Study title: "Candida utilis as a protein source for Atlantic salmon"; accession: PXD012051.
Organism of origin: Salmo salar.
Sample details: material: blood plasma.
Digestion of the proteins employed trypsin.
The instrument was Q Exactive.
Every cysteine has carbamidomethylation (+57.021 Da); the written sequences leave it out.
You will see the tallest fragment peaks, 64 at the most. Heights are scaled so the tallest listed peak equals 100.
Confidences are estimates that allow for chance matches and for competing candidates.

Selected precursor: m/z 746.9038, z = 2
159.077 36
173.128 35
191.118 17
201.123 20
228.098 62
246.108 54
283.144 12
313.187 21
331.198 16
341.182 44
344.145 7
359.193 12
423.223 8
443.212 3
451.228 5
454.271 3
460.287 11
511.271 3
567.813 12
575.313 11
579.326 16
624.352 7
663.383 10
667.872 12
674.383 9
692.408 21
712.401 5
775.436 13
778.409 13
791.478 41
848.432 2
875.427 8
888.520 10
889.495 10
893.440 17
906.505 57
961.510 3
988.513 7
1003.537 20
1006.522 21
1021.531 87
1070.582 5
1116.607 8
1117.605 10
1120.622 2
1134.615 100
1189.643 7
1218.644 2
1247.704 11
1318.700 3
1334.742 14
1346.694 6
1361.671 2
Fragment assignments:
159.077,b2
173.128,internal SI-CO
201.123,internal SI
228.098,b3-H2O
246.108,b3
331.198,a4
341.182,b4-H2O
344.145,internal LDD
359.193,b4
423.223,y3
443.212,internal LDDV
454.271,b5-H2O
511.271,y8++
567.813,y9++
579.326,y4
624.352,y10++
667.872,y11++
692.408,y5
791.478,y6
906.505,y7
1021.531,y8
1070.582,b10
1116.607,y9-H2O
1117.605,y9-H2O 13C
1134.615,y9
1247.704,y10
1318.700,a12
1334.742,y11
1346.694,b12
Top candidate: SASILDDVLRFEK (confidence 0.99)
Formula: C66H109N17O22
Calculated mass: 1491.7933 Da
Matched intensity: 75%
Protein's organism: Salmo salar